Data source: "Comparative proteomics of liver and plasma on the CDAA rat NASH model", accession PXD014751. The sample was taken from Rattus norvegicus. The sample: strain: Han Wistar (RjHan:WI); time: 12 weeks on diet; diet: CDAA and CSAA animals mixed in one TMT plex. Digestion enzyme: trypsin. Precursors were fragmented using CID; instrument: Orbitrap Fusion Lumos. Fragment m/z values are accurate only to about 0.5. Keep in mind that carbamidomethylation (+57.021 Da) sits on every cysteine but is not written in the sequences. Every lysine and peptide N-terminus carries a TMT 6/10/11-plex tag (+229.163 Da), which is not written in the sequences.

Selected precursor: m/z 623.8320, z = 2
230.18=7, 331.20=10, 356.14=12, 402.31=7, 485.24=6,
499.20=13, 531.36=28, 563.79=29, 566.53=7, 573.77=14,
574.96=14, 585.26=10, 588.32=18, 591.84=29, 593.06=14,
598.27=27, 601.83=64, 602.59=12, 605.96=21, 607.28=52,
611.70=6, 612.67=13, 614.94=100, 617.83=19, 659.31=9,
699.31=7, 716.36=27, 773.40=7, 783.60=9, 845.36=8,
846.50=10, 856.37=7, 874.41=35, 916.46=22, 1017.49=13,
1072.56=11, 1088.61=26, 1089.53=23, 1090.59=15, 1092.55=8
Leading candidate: TAEQGGTPTR 0.99
Modifications: only the fixed ones | Calculated mass: 1245.6516 Da | Error: -1.7 ppm | Explained intensity: 40% | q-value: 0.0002 | Observed mass: 1245.649 Da | Order not shown by the fragments: E3-Q4, P8-T9
Ions assigned:
- y6, 588.32
- y8, 845.36
- y9, 916.46
- b1, 331.20
- b2, 402.31
- b4, 659.31
- b6, 773.40
- b7, 874.41
- b9, 1072.56
- y3-NH3, 356.14
- b7-H2O, 856.37
- a7, 846.50
- b3 or y5, 531.36
- y7 or b5, 716.36
- p-H2O^2, 614.94